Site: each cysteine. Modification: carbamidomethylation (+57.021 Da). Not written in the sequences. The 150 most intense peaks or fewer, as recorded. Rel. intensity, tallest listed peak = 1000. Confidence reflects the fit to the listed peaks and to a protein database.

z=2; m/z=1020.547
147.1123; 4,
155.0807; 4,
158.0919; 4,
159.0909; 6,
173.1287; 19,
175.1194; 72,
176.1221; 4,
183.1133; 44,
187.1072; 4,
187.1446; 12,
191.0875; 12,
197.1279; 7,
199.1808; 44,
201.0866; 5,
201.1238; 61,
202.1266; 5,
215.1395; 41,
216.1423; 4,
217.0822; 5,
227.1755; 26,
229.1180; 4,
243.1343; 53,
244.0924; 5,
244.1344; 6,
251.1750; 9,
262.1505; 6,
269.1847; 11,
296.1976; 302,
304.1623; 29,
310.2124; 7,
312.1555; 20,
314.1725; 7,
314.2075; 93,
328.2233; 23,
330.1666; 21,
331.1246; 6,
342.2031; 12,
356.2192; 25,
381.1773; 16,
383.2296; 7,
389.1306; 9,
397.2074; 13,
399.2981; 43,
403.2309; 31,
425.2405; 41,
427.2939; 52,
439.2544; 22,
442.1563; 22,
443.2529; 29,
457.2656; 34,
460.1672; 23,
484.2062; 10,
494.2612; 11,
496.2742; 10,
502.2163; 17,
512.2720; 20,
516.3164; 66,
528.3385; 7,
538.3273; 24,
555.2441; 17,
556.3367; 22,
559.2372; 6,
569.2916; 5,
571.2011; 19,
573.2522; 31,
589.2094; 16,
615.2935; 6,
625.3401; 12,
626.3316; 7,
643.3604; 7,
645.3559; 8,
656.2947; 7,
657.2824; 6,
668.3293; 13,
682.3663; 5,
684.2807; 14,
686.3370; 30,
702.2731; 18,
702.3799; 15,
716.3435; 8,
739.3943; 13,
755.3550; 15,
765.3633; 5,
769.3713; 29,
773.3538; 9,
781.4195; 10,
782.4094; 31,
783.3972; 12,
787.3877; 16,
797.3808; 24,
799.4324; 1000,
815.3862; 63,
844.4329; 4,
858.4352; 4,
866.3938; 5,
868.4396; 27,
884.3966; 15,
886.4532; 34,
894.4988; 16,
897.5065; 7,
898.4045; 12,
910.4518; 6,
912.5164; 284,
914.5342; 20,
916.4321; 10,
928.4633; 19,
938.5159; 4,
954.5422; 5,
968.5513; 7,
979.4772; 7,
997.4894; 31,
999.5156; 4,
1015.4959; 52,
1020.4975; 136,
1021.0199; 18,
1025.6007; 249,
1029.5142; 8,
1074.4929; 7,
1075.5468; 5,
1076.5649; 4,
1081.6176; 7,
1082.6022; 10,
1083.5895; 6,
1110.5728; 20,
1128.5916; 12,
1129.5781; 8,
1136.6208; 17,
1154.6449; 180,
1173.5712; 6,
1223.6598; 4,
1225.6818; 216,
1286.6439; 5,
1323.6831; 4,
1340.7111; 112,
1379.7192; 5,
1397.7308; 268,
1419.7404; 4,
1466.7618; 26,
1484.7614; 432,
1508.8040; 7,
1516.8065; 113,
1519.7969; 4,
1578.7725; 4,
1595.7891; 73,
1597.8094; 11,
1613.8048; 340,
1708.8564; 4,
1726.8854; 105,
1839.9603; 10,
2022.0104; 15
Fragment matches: 175.1194 y1 +R, 304.1623 y2 +E, 403.2309 y3 +V, 516.3164 y4 +L, 645.3559 y5 +E, 702.3799 y6 +G, 799.4324 y7 +P, 912.5164 y8 +L, 1025.6007 y9 +L, 1154.6449 y10 +E, 1225.6818 y11 +A, 1340.7111 y12 +D, 1397.7308 y13 +G, 1484.7614 y14 +S, 1613.8048 y15 +E, 1726.8854 y16 +I, 1839.9603 y17 +I, 201.1238 b2 +VT, 314.2075 b3 +I, 427.2939 b4 +I, 556.3367 b5 +E, 886.4532 b9, 1015.4959 b10 +E, 158.0919 y1-NH3, 781.4195 y7-H2O, 782.4094 y7-NH3, 894.4988 y8-H2O, 1323.6831 y12-NH3, 1379.7192 y13-H2O, 1466.7618 y14-H2O, 1595.7891 y15-H2O, 183.1133 b2-H2O, 296.1976 b3-H2O, 538.3273 b5-H2O, 868.4396 b9-H2O, 997.4894 b10-H2O, 1110.5728 b11-H2O, 1223.6598 b12-H2O, 173.1287 a2, 399.2981 a4, 528.3385 a5, 155.0807 int PG, 187.1446 int TI-CO, 197.1279 int TI-H2O, 199.1808 int II-CO, 201.0866 int AE, 215.1395 int TI, 217.0822 int ES, 227.1755 int II, 229.1180 int VE, 243.1343 int IE, 244.0924 int GDA, 310.2124 int TII-H2O, 312.1555 int IES-H2O, 314.1725 int AEL, 328.2233 int TII, 330.1666 int IES, 331.1246 int SGDA, 342.2031 int ELV, 356.2192 int IIE, 389.1306 int ESGD, 397.2074 int LPGE, 443.2529 int IIES, 457.2656 int TIIE, 496.2742 int PGELV, 176.1221 y1+i, 202.1266 b2+i, 216.1423 int TI+i
Peptide matches:
1) VTIIESGDAELLPGELVER	confident, 99%
Modifications: none
Theoretical neutral mass: 2039.0787 Da
Intensity explained: 80%
From protein: DNA-directed RNA polymerase subunit beta' (rpoC, A0ABY3Z3N9)
Protein positions: 1148-1166
Species: Streptomyces rimosus
Neutral mass: 2039.079 Da

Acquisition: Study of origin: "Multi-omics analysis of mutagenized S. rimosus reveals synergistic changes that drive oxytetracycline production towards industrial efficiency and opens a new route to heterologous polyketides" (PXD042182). The sample analysed here came from Streptomyces rimosus subsp. rimosus. The proteins underwent trypsin digestion. Data were collected on Q Exactive HF. Fragments with a clear isotope pattern were recalculated as singly charged ions.